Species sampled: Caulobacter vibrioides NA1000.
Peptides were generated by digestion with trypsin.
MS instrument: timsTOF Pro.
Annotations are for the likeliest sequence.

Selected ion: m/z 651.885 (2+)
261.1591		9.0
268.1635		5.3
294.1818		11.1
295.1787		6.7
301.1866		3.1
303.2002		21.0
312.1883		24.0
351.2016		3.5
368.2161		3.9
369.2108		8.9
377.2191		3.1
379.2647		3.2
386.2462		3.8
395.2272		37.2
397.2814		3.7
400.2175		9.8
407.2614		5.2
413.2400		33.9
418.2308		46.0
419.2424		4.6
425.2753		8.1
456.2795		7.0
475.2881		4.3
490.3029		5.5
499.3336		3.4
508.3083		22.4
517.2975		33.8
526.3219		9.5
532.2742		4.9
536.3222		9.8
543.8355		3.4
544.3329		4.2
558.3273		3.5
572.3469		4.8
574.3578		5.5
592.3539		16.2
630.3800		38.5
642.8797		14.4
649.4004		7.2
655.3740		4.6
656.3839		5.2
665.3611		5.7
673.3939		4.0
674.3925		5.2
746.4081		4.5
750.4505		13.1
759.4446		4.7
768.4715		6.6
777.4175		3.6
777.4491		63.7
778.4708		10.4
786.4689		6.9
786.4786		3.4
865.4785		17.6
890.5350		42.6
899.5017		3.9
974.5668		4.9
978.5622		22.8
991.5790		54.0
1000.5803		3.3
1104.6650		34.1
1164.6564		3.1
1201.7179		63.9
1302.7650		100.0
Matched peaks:
303.20	y3+ +GVK
418.23	y4+ +N[Deamidated]
517.30	y5+ +V
630.38	y6+ +L
777.45	y7+ +F
890.54	y8+ +I
991.58	y9+ +T
1104.67	y10+ +L
1201.72	y11+ +P
312.19	b3+ +TPL
413.24	b4+ +T
526.32	b5+ +I
673.39	b6+ +F
786.48	b7+ +L
1000.58	b9+ +VN[Deamidated]
400.22	y4-H2O+
974.57	y9-NH3+
543.84	y10-H2O++
592.35	y11-H2O++
294.18	b3-H2O+
395.23	b4-H2O+
508.31	b5-H2O+
655.37	b6-H2O+
768.47	b7-H2O+
642.88	precursor-H2O++
1302.77	precursor+
261.16	internal IF
425.28	internal PLTI
475.29	internal LTIF
572.35	internal PLTIF
544.33	y10-H2O++ M+1
Best match: TPLTIFLVN[Deamidated]GVK
Chance of being right: 99%
Explained intensity: 78% | Observed mass: 1301.755 Da